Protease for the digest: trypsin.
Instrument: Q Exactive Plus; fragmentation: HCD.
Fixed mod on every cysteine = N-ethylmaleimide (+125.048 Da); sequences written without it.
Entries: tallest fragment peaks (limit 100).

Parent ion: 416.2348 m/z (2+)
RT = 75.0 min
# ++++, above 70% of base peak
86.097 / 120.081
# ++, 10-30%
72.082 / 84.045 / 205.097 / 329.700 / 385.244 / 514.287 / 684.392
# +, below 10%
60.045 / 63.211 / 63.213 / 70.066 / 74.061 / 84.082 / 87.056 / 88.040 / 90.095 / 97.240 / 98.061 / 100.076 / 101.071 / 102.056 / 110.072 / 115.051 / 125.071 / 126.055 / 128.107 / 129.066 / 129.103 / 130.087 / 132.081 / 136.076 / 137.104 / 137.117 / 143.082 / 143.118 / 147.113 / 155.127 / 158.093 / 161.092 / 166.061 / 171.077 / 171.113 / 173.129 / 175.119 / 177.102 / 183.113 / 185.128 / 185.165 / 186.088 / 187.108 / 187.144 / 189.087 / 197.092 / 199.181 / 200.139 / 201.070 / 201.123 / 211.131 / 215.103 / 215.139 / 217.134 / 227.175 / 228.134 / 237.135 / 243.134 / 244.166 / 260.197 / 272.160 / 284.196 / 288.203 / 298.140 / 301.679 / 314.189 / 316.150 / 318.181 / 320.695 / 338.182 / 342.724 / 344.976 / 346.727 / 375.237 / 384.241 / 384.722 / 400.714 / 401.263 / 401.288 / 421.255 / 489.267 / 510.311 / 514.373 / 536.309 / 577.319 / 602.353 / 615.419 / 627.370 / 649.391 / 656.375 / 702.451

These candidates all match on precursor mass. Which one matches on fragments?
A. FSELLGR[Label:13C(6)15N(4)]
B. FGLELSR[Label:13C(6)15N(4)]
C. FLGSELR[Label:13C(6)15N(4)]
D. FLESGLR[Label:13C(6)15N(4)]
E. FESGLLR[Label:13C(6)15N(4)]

B - FGLELSR[Label:13C(6)15N(4)]. A count of matched b and y ions gives 2 for A, 9 for B, 4 for C, 2 for D and 2 for E.

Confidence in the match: 0.99
Assigned peaks: 185.128 (y1) | 272.160 (y2) | 385.244 (y3) | 514.287 (y4) | 627.370 (y5) | 314.189 (y5(2+)) | 684.392 (y6) | 205.097 (b2) | 318.181 (b3) | 177.102 (a2) | 143.118 (int GL-28) | 171.113 (int GL) | 173.129 (int LS-28) | 183.113 (int LS-18) | 201.123 (int LS) | 215.139 (int LE-28) | 243.134 (int LE) | 60.045 (imm. S) | 84.045 (imm. E-18) | 86.097 (imm. L/I) | 102.056 (imm. E) | 120.081 (imm. F)